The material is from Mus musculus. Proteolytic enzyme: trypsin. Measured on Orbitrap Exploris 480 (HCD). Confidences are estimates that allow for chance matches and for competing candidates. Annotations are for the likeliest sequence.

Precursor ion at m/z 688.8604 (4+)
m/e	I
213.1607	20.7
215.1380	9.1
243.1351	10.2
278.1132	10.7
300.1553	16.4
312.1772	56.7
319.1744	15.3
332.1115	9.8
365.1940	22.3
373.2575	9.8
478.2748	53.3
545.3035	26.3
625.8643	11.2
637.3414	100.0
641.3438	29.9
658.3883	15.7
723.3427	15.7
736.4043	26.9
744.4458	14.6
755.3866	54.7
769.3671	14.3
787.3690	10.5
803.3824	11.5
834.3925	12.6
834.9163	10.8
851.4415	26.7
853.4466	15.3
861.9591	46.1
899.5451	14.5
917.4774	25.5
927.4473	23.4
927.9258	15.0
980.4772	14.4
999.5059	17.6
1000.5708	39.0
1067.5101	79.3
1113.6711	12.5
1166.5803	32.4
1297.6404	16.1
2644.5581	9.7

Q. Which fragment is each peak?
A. 373.2575 y3+ +VVR; 545.3035 y5+ +GD; 658.3883 y6+ +I; 899.5451 y8+ +LQ; 1000.5708 y9+ +T; 1113.6711 y10+ +L; 625.8643 y11++ +H; 861.9591 y16++; 999.5059 y18++ +FQ; 853.4466 y23+++; 365.1940 b4+; 478.2748 b5+ +I; 641.3438 b6+ +Y; 755.3866 b7+ +N; 927.4473 b17++; 917.4774 y17-NH3++; 215.1380 LT internal; 278.1132 YN internal

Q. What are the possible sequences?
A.
- HGVAIYNFQGSEAQHLTLQIGDVVR (prob. 0.99)
Likely also present: IVGELEQMVSEDVPLDHR, charge 3, m/z 689.35; its peaks: 213.1607 b2+; 312.1772 y2+; 637.3414 y5+; 851.4415 y7+; 980.4772 y8+; 1067.5101 y9+; 1166.5803 y10+